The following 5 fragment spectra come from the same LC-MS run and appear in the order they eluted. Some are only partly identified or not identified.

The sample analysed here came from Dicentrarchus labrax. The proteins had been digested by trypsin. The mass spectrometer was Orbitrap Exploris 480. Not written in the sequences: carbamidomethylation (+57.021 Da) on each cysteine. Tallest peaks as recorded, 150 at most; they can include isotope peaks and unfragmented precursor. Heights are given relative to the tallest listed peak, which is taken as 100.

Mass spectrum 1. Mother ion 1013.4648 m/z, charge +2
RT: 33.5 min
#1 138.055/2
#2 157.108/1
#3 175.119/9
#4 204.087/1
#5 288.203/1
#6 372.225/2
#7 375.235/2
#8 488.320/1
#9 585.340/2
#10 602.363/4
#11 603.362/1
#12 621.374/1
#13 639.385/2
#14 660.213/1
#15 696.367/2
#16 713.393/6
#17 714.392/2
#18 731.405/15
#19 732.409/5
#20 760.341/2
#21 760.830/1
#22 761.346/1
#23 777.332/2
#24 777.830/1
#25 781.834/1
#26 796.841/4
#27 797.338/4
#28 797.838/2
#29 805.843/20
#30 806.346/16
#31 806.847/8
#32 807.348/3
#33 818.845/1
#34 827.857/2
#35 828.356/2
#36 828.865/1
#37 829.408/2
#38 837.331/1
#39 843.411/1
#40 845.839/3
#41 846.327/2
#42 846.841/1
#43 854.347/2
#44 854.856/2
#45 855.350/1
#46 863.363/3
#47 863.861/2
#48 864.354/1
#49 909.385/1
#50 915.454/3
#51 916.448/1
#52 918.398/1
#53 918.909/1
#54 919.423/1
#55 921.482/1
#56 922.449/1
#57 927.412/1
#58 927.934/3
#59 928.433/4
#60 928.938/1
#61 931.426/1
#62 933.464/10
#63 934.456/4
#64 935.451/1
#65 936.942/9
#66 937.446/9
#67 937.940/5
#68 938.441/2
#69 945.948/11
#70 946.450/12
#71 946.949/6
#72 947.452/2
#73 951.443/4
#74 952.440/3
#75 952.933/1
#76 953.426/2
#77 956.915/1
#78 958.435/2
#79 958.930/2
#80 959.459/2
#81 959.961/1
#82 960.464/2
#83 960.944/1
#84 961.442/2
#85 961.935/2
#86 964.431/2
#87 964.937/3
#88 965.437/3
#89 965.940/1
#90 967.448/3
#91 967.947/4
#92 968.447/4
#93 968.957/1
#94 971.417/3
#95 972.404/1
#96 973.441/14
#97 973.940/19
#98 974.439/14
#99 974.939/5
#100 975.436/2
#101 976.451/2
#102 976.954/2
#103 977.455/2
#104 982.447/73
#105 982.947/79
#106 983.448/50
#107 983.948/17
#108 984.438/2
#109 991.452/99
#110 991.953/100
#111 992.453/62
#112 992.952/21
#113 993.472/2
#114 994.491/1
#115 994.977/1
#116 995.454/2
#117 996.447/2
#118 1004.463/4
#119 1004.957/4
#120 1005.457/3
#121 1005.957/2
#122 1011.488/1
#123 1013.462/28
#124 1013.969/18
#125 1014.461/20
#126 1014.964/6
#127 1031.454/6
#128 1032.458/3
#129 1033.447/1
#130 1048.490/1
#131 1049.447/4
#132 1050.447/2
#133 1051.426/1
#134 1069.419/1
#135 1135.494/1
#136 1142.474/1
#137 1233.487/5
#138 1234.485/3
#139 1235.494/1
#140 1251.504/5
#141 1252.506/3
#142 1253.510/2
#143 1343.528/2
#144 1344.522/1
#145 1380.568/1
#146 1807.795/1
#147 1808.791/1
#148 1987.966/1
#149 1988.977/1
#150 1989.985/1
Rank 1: KKDTPLPCDSDENISIR with a calcium ion in place of two protons (+37.947 Da); the site is not settled (prob. 0.90)
Peak identities: 1013.462 -> precursor(2+), 1013.969 -> precursor(2+) 13C, 731.405 -> y6, 933.464 -> y8, 175.119 -> y1, 713.393 -> y6-H2O, 732.409 -> y6 13C, 602.363 -> y5, 1004.957 -> precursor-H2O(2+) 13C, 1004.463 -> precursor-H2O(2+), 1005.457 -> precursor-H2O(2+) 13C2, 915.454 -> y8-H2O, 829.408 -> y7-NH3, 827.857 -> y14(2+), 714.392 -> y6-H2O 13C, 375.235 -> y3, 372.225 -> b3, 828.356 -> y14(2+) 13C, 777.332 -> y13(2+), 1005.957 -> precursor-H2O(2+) 13C3, 585.340 -> y5-NH3, 1343.528 -> y11, 488.320 -> y4, 777.830 -> y13(2+) 13C, 603.362 -> y5 13C, 1069.419 -> y9-NH3, 828.865 -> y14(2+) 13C2, 288.203 -> y2, 1344.522 -> y11 13C, 818.845 -> y14-H2O(2+), 157.108 -> y1-H2O

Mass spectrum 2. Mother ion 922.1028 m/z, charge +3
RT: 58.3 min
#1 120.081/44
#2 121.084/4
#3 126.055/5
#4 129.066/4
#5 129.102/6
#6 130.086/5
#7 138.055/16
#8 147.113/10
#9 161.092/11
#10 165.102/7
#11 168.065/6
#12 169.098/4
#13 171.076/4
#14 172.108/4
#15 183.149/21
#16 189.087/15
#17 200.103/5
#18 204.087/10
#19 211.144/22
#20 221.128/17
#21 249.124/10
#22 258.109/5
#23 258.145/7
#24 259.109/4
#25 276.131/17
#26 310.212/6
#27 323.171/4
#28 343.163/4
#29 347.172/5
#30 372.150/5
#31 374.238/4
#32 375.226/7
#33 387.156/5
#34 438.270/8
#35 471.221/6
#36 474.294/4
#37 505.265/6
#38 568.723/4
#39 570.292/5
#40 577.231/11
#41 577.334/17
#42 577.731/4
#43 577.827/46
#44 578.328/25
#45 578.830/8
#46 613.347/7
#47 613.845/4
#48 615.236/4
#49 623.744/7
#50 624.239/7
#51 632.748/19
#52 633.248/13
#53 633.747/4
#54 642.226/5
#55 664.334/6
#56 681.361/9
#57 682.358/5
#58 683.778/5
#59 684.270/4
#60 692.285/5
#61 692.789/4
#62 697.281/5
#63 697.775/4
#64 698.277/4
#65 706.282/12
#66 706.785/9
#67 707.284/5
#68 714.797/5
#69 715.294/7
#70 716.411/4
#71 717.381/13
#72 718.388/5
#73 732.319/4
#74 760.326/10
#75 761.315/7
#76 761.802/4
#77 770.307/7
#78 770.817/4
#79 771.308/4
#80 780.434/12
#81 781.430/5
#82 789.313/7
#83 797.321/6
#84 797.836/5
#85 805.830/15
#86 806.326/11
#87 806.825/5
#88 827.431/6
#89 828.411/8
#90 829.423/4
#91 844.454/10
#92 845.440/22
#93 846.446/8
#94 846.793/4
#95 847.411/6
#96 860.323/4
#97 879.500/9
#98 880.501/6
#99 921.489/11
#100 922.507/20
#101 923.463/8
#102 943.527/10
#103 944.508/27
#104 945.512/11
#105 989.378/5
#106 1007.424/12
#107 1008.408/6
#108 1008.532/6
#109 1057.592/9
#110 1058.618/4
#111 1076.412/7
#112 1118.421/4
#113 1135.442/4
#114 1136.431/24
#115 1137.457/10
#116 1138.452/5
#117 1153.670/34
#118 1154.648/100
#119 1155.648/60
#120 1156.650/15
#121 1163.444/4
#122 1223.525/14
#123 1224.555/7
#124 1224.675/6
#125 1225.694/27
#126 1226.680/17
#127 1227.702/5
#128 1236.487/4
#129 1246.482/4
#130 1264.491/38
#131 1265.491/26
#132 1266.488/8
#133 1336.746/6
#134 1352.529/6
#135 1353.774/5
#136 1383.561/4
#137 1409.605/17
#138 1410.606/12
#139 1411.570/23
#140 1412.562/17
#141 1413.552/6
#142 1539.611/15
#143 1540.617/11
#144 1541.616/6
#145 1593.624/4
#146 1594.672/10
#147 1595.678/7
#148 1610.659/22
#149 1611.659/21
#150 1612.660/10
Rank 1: TSSEAFHSCEQFQAPLVQNEVVQ[Deamidated]K (prob. 0.90)
Peak identities: 1154.648 -> y10, 1155.648 -> y10 13C, 577.827 -> y10(2+), 120.081 -> imm(F), 1264.491 -> b11, 1225.694 -> y11, 944.508 -> y8, 1265.491 -> b11 13C, 578.328 -> y10(2+) 13C, 1136.431 -> b10, 1411.570 -> b12, 845.440 -> y7, 1610.659 -> b14, 211.144 -> int(PL), 1611.659 -> b14 13C, 183.149 -> int(PL-CO), 632.748 -> b11(2+), 1412.562 -> b12 13C, 805.830 -> b14(2+), 1156.650 -> y10 13C2, 189.087 -> b2, 1539.611 -> b13, 633.248 -> b11(2+) 13C, 717.381 -> y6, 706.282 -> b12(2+), 945.512 -> y8 13C, 1540.617 -> b13 13C, 806.326 -> b14(2+) 13C, 161.092 -> a2, 760.326 -> b7, 147.113 -> y1, 1612.660 -> b14 13C2, 1057.592 -> y9, 706.785 -> b12(2+) 13C, 681.361 -> int(PLVQNE), 828.411 -> y7-NH3, 846.446 -> y7 13C, 1266.488 -> b11 13C2, 438.270 -> int(PLVQ), 578.830 -> y10(2+) 13C2, 770.307 -> b13(2+), 375.226 -> y3, 761.315 -> b13-H2O(2+), 623.744 -> b11-H2O(2+), 258.145 -> y2-H2O, 613.347 -> y11(2+), 797.321 -> b14-NH3(2+), 471.221 -> int(VQNE), 310.212 -> int(PLV), 129.102 -> y1-H2O, 827.431 -> y7-H2O, 1541.616 -> b13 13C2, 989.378 -> b9-H2O, 258.109 -> b3-H2O, 347.172 -> int(FQA), 372.150 -> int(QNE), 387.156 -> b4-H2O, 718.388 -> y6 13C, 697.281 -> b12-H2O(2+), 707.284 -> b12(2+) 13C2, 806.825 -> b14(2+) 13C2, 130.086 -> y1-NH3, 200.103 -> int(QA), 474.294 -> y4, 568.723 -> b10(2+), 169.098 -> int(AP), 1118.421 -> b10-H2O, 761.802 -> b13-NH3(2+), 171.076 -> b2-H2O, 121.084 -> imm(F) 13C, 1383.561 -> a12, 1246.482 -> b11-H2O, 697.775 -> b12-NH3(2+), 698.277 -> b12-NH3(2+) 13C, 1593.624 -> b14-NH3, 633.747 -> b11(2+) 13C2, 343.163 -> int(NEV), 172.108 -> int(QA-CO), 613.845 -> y11(2+) 13C

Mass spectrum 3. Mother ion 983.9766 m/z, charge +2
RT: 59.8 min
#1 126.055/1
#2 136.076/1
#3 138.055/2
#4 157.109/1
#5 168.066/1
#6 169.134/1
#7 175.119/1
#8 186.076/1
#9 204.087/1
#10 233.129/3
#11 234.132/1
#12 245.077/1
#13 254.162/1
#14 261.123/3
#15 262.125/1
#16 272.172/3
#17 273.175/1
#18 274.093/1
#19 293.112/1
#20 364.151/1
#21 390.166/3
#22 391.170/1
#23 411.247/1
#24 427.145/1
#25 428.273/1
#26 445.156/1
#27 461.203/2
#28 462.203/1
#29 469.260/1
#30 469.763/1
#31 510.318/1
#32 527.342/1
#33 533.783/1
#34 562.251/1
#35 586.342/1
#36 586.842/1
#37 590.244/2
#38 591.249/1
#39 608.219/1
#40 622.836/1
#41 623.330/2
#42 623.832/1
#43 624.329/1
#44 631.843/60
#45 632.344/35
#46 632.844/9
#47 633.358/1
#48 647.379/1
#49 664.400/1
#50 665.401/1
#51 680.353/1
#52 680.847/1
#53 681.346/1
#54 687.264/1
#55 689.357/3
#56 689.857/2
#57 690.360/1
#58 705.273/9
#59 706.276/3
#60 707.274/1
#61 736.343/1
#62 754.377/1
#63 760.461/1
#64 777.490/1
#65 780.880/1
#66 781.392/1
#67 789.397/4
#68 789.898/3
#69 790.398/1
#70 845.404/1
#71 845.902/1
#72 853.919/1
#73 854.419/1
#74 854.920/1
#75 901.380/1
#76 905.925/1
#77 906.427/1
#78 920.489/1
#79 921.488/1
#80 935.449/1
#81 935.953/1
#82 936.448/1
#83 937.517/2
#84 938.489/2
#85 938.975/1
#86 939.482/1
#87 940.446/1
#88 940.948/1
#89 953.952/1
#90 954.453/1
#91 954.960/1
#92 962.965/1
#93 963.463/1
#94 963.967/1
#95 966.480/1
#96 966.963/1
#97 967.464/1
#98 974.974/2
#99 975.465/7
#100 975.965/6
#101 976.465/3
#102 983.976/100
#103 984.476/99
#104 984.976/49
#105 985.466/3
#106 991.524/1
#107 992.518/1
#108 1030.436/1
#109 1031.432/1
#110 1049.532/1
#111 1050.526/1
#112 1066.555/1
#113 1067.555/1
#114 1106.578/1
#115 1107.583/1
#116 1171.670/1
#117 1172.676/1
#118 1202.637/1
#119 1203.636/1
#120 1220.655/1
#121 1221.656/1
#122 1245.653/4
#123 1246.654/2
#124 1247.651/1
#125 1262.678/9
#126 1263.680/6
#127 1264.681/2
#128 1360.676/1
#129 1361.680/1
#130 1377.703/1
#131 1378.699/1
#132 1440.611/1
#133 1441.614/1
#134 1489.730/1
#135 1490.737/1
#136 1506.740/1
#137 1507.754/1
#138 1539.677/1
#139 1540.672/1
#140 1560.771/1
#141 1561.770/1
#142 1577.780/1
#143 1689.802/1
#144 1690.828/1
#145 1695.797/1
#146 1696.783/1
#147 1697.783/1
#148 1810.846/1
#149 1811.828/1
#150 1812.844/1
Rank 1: PYEAEDPVECLHVRPR (prob. 0.99)
Peak identities: 983.976 -> precursor(2+), 984.476 -> precursor(2+) 13C, 631.843 -> y10(2+), 984.976 -> precursor(2+) 13C2, 632.344 -> y10(2+) 13C, 632.844 -> y10(2+) 13C2, 1262.678 -> y10, 705.273 -> b6, 975.465 -> precursor-NH3(2+), 975.965 -> precursor-NH3(2+) 13C, 1263.680 -> y10 13C, 789.397 -> y13(2+), 1245.653 -> y10-NH3, 272.172 -> y2, 689.357 -> y11(2+), 390.166 -> b3, 789.898 -> y13(2+) 13C, 233.129 -> a2, 706.276 -> b6 13C, 976.465 -> precursor-NH3(2+) 13C2, 261.123 -> b2, 623.330 -> y10-NH3(2+), 937.517 -> y7, 1246.654 -> y10-NH3 13C, 689.857 -> y11(2+) 13C, 461.203 -> b4, 974.974 -> precursor-H2O(2+), 1264.681 -> y10 13C2, 590.244 -> b5, 623.832 -> y10-NH3(2+) 13C, 1360.676 -> y11-NH3, 175.119 -> y1, 664.400 -> y5, 680.847 -> y11-NH3(2+), 853.919 -> y14(2+), 790.398 -> y13(2+) 13C2, 935.449 -> y15(2+), 428.273 -> y3, 411.247 -> y3-NH3, 1030.436 -> b9, 157.109 -> y1-H2O, 527.342 -> y4, 854.419 -> y14(2+) 13C, 935.953 -> y15(2+) 13C, 1539.677 -> b13, 647.379 -> y5-NH3, 1377.703 -> y11, 1049.532 -> y8-NH3, 1440.611 -> b12, 690.360 -> y11(2+) 13C2, 1361.680 -> y11-NH3 13C, 920.489 -> y7-NH3, 1489.730 -> y12-NH3, 445.156 -> int(EAED), 1066.555 -> y8, 845.404 -> y14-NH3(2+), 680.353 -> y11-H2O(2+), 1247.651 -> y10-NH3 13C2, 687.264 -> b6-H2O, 622.836 -> y10-H2O(2+), 1540.672 -> b13 13C, 681.346 -> y11-NH3(2+) 13C, 391.170 -> b3 13C, 624.329 -> y10-NH3(2+) 13C2, 707.274 -> b6 13C2, 510.318 -> y4-NH3, 1441.614 -> b12 13C, 1689.802 -> y14-NH3, 1560.771 -> y13-NH3, 136.076 -> imm(Y), 562.251 -> a5, 777.490 -> y6, 1378.699 -> y11 13C, 780.880 -> y13-NH3(2+), 462.203 -> b4 13C, 591.249 -> b5 13C, 293.112 -> int(YE), 1031.432 -> b9 13C, 262.125 -> b2 13C, 1506.740 -> y12, 854.920 -> y14(2+) 13C2, 1067.555 -> y8 13C, 273.175 -> y2 13C, 1507.754 -> y12 13C, 1050.526 -> y8-NH3 13C, 1490.737 -> y12-NH3 13C, 364.151 -> int(YEA), 845.902 -> y14-NH3(2+) 13C, 736.343 -> int(PVECLH), 1577.780 -> y13, 936.448 -> y15(2+) 13C2, 760.461 -> y6-NH3, 254.162 -> y2-H2O, 921.488 -> y7-NH3 13C, 245.077 -> int(ED), 533.783 -> y8(2+), 665.401 -> y5 13C, 1561.770 -> y13-NH3 13C, 234.132 -> a2 13C

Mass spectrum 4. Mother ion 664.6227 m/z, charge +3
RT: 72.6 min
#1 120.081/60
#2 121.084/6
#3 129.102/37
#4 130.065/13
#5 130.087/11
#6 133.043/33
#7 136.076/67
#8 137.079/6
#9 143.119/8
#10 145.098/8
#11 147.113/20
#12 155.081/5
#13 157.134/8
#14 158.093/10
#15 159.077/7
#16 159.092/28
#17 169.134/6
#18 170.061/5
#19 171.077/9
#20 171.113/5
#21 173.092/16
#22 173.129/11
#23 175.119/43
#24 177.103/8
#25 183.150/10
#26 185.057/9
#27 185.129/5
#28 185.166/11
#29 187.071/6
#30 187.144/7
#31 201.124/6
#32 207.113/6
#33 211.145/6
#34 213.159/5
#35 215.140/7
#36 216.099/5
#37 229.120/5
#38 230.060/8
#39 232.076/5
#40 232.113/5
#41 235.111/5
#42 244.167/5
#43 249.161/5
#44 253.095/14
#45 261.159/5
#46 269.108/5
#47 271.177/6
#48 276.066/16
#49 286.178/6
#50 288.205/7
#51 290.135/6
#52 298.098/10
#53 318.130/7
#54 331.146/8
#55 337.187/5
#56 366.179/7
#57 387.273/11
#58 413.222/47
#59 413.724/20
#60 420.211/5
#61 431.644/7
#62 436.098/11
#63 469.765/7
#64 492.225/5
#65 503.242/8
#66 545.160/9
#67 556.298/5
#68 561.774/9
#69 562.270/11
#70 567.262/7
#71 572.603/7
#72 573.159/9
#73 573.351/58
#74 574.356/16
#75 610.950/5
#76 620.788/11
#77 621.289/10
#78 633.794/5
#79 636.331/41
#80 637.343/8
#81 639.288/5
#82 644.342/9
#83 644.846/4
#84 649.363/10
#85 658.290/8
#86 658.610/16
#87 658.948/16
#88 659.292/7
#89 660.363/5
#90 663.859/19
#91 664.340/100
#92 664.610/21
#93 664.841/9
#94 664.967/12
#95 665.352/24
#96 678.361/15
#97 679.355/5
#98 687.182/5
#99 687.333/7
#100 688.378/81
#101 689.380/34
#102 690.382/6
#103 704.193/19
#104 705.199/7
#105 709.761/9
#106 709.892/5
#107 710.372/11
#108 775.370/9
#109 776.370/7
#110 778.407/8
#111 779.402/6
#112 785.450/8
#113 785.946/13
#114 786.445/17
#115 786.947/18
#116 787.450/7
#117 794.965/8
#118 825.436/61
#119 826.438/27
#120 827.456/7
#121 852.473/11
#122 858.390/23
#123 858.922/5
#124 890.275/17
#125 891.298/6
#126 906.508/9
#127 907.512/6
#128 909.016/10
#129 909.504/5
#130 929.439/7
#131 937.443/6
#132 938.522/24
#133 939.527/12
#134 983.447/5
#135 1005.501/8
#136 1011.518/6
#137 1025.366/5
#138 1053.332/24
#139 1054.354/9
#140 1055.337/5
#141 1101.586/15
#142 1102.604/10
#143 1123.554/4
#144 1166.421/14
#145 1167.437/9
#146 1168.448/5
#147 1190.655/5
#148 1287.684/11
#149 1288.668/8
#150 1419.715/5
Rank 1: CDCHMWYLHDWVLR via the M+1 peak (prob. 0.99)
Peak identities: 688.378 -> y5, 136.076 -> imm(Y), 825.436 -> y6, 573.351 -> y4, 413.222 -> y6(2+), 175.119 -> y1, 689.380 -> y5 13C, 133.043 -> a1, 159.092 -> imm(W), 826.438 -> y6 13C, 1053.332 -> b7, 938.522 -> y7, 413.724 -> y6(2+) 13C, 704.193 -> b5, 890.275 -> b6, 276.066 -> b2, 658.610 -> precursor-NH3(3+), 574.356 -> y4 13C, 658.948 -> precursor-NH3(3+) 13C, 1101.586 -> y8, 1166.421 -> b8, 253.095 -> int(HD), 939.527 -> y7 13C, 185.166 -> int(VL-CO), 436.098 -> b3, 387.273 -> y3, 158.093 -> y1-NH3, 298.098 -> int(CH), 573.159 -> b4, 644.342 -> y9(2+), 709.761 -> b10(2+), 545.160 -> a4, 658.290 -> precursor-H2O(3+), 469.765 -> y7(2+), 705.199 -> b5 13C, 288.205 -> y2, 318.130 -> int(MW), 572.603 -> y12(3+), 366.179 -> int(LHD), 137.079 -> imm(Y) 13C, 290.135 -> int(MW-CO), 690.382 -> y5 13C2, 271.177 -> y2-NH3, 269.108 -> int(HM), 610.950 -> y13(3+), 213.159 -> int(VL), 644.846 -> y9(2+) 13C

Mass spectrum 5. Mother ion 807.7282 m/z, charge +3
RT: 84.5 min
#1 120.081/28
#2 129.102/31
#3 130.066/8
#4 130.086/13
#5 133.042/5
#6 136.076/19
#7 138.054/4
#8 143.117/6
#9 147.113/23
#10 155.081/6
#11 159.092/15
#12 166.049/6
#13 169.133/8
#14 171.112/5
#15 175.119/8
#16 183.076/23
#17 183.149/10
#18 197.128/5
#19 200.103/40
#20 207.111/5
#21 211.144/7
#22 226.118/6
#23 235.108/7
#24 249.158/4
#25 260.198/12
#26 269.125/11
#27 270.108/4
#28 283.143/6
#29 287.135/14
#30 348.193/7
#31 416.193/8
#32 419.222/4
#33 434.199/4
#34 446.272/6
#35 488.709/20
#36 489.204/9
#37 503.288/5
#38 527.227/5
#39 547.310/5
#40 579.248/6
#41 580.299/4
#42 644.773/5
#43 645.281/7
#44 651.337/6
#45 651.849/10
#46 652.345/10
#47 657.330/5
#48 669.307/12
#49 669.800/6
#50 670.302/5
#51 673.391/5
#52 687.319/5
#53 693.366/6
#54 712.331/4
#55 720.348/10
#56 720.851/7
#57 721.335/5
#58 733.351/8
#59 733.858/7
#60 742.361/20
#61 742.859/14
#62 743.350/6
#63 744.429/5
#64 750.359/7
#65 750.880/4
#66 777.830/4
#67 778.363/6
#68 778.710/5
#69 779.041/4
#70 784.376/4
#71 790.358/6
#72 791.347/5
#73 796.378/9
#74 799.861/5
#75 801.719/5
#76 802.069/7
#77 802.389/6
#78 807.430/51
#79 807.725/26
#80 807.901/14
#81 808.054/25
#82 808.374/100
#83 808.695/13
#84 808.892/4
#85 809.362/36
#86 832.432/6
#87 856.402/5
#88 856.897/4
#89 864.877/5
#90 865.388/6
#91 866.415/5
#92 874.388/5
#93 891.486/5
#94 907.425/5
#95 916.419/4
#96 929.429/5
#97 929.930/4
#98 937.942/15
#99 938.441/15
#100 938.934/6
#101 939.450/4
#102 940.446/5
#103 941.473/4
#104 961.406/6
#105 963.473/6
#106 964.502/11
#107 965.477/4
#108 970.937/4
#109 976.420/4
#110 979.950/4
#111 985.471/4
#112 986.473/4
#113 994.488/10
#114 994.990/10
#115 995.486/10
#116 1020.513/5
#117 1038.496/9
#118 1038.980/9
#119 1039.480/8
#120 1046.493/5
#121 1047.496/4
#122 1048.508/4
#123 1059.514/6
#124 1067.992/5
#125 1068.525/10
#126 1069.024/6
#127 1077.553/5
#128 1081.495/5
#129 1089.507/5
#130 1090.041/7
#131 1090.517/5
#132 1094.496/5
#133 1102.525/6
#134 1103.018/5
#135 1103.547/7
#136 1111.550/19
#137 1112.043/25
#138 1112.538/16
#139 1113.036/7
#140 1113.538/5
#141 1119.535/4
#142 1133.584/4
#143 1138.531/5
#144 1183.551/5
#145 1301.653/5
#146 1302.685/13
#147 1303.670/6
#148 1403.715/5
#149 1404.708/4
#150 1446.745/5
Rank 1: AQSFIYIDPTNIEESKTWLK + a potassium ion in place of a proton (+37.956 Da) (site open) (prob. 0.40); something unlisted (prob. 0.60)
Peak identities: 200.103 -> b2, 129.102 -> y1-H2O, 120.081 -> imm(F), 807.725 -> precursor(3+), 808.054 -> precursor(3+) 13C, 1112.043 -> y18(2+) 13C, 183.076 -> b2-NH3, 147.113 -> y1, 136.076 -> imm(Y), 1111.550 -> y18(2+), 1112.538 -> y18(2+) 13C2, 937.942 -> b16(2+), 938.441 -> b16(2+) 13C, 159.092 -> imm(W), 287.135 -> b3, 130.086 -> y1-NH3, 260.198 -> y2, 269.125 -> b3-H2O, 994.990 -> y16(2+) 13C, 994.488 -> y16(2+), 995.486 -> y16(2+) 13C2, 416.193 -> b4-H2O, 1113.036 -> y18(2+) 13C3, 802.069 -> precursor-NH3(3+), 348.193 -> int(SFI), 1102.525 -> y18-H2O(2+), 446.272 -> y3, 1059.514 -> y17-NH3(2+), 856.402 -> y14(2+), 891.486 -> y7, 1103.018 -> y18-H2O(2+) 13C, 929.429 -> b16-NH3(2+), 801.719 -> precursor-H2O(3+), 744.429 -> y6-H2O, 1081.495 -> b18(2+), 985.471 -> y16-H2O(2+), 929.930 -> b16-NH3(2+) 13C, 270.108 -> b3-NH3, 979.950 -> b17-NH3(2+), 976.420 -> b8, 434.199 -> b4, 856.897 -> y14(2+) 13C